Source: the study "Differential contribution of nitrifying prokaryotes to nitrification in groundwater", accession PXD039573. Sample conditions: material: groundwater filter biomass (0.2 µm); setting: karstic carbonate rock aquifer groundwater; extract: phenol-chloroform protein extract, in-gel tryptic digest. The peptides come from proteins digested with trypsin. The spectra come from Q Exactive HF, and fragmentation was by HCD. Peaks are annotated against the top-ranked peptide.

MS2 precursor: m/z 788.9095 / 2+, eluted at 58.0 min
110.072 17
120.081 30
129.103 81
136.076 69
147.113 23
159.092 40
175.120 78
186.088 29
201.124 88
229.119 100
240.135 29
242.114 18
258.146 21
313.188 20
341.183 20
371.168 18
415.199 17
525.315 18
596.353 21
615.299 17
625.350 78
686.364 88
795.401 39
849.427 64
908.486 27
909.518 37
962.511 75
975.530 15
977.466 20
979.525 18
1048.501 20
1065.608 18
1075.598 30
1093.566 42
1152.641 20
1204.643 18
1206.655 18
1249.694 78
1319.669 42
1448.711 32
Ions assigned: 686.364 y(5), 175.120 y(1), 962.511 y(7), 136.076 imm Y, 849.427 y(6), 1319.669 y(10), 159.092 imm W, 1448.711 y(11), 1075.598 y(8), 240.135 b(2)-H2O, 258.146 b(2), 1204.643 y(9), 615.299 b(5), 415.199 int(WID)
Match: KEDEILYPWIDR
Estimated probability: 0.99
Other candidates: none
PTMs: none | Chemical formula: C73H109N17O22 | Precursor mass error: +7.1 ppm | Intensity explained: 40% | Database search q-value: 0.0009 | Precursor neutral mass: 1575.804 Da